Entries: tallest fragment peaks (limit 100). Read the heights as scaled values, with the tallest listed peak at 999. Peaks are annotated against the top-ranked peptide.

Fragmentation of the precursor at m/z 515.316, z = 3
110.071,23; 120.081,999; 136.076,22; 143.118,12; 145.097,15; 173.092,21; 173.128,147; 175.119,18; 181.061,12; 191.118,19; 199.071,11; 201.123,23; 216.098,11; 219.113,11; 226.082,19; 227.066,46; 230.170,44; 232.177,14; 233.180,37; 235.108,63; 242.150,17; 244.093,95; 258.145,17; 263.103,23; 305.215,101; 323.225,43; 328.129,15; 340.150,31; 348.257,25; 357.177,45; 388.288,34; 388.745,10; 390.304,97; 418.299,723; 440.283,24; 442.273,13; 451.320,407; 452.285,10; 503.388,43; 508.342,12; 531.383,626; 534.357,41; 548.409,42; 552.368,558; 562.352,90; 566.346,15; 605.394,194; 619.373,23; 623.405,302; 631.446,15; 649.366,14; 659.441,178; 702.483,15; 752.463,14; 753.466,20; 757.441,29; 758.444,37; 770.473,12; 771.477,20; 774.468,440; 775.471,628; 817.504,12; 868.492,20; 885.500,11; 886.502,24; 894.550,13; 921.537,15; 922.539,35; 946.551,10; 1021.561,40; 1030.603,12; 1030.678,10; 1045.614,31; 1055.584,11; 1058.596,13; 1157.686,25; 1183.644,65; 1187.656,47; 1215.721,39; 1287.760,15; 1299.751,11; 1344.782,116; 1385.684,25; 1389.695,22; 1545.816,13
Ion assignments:
451.320	y1 +K[TMTpro]
552.368	y2 +T
623.405	y3 +A
770.473	y4 +F
885.500	y5 +D
418.299	b1 +[TMTpro]-L
531.383	b2 +I
659.441	b3 +Q
774.468	b4 +D
921.537	b5 +F
534.357	y2-H2O
605.394	y3-H2O
752.463	y4-H2O
757.441	b4-NH3
390.304	a1
503.388	a2
631.446	a3
145.097	internal AT-CO
173.092	internal AT
191.118	internal FA-CO
216.098	internal QD-CO
219.113	internal FA
235.108	internal DF-CO
242.150	internal IQ
244.093	internal QD
263.103	internal DF
357.177	internal IQD
120.081	imm F
305.215	cleaved tag
Proposed peptide: [TMTpro]-LIQDFATK[TMTpro]
Confidence: 99%
Monoisotopic mass: 1542.9267 Da
Intensity explained: 70%
Protein match: Isoleucine--tRNA ligase, mitochondrial (Iars2, A0A0G2K261)
Protein positions: 762-769
Observed mass: 1542.926 Da
Order not shown by the fragments: none

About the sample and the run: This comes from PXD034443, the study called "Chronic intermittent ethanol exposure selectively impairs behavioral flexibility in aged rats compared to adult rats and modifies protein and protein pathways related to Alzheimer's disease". The material is from Rattus norvegicus. Sample details: material: hippocampus; time: aged (70 weeks old at start); tmt mix: ethanol gavage and water gavage rats; fraction: 13. The protease used was trypsin. The instrument in this experiment was Q Exactive HF.